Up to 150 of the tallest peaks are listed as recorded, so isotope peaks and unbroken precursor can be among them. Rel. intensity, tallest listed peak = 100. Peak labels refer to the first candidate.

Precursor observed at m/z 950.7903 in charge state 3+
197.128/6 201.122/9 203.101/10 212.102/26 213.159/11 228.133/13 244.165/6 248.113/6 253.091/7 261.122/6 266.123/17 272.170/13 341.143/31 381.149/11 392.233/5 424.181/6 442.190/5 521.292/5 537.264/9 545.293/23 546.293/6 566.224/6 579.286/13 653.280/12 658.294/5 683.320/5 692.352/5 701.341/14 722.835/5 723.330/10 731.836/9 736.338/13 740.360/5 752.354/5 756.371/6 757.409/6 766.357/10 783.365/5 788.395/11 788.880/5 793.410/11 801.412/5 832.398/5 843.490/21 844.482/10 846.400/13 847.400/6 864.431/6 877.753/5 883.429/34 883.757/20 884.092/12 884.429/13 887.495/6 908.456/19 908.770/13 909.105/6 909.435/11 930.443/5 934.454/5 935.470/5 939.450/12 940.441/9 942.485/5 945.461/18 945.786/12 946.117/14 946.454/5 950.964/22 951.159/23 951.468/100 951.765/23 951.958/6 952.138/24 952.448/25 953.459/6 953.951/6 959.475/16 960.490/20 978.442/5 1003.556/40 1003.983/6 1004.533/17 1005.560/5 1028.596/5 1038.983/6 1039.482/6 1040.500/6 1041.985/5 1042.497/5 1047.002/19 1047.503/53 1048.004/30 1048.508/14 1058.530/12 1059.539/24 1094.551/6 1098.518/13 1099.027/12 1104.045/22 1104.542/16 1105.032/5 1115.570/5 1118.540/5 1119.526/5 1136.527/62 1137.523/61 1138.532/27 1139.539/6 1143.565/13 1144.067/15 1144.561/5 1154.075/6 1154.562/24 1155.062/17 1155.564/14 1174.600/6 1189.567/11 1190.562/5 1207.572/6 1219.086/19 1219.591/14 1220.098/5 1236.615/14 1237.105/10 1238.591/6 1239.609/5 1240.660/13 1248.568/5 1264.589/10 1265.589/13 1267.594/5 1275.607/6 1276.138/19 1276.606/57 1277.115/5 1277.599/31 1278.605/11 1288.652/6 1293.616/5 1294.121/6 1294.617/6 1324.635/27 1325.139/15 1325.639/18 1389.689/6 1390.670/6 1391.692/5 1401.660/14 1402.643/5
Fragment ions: 1136.53 (y9+), 1137.52 (y9+ isotope), 1047.50 (y17++), 883.43 (y22+++), 1048.00 (y17++ isotope), 1138.53 (y9+ 2nd isotope), 1324.64 (y22++), 952.45 (y7+), 1154.56 (y19++), 1104.05 (y18++), 883.76 (y22+++ isotope), 1219.09 (y20++), 945.46 (b9+), 1325.64 (y22++ 2nd isotope), 1155.06 (y19++ isotope), 1104.54 (y18++ isotope), 1325.14 (y22++ isotope), 701.34 (y11++), 1219.59 (y20++ isotope), 1401.66 (y11+), 1048.51 (y17++ 2nd isotope), 1155.56 (y19++ 2nd isotope), 884.43 (y22+++ 3rd isotope), 1265.59 (y10+ isotope), 1058.53 (b10+), 884.09 (y22+++ 2nd isotope), 653.28 (y5+), 203.10 (b2+), 1264.59 (y10+), 766.36 (y6+), 1038.98 (y17-NH3++), 1139.54 (y9+ 3rd isotope), 953.46 (y7+ isotope), 1003.98 (y16++), 1039.48 (y17-NH3++ isotope), 1220.10 (y20++ 2nd isotope), 740.36 (b7-NH3+), 1119.53 (y9-NH3+), 1267.59 (y21-NH3++), 1118.54 (y9-H2O+)
Likeliest peptide: TTPNETISTLN[+0.9840]LYHQPSWIFC[+57.0215]NGR
Certainty: likely, 75%
Not ruled out: TTPNETISTLNLYHQ[+0.9840]PSWIFC[+57.0215]NGR, unlikely, 15%
Localization is not certain.
Taxon: Homo sapiens
Neutral mass: 2849.349 Da

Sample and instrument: Sample from Homo sapiens. MS2 fragmentation method: HCD.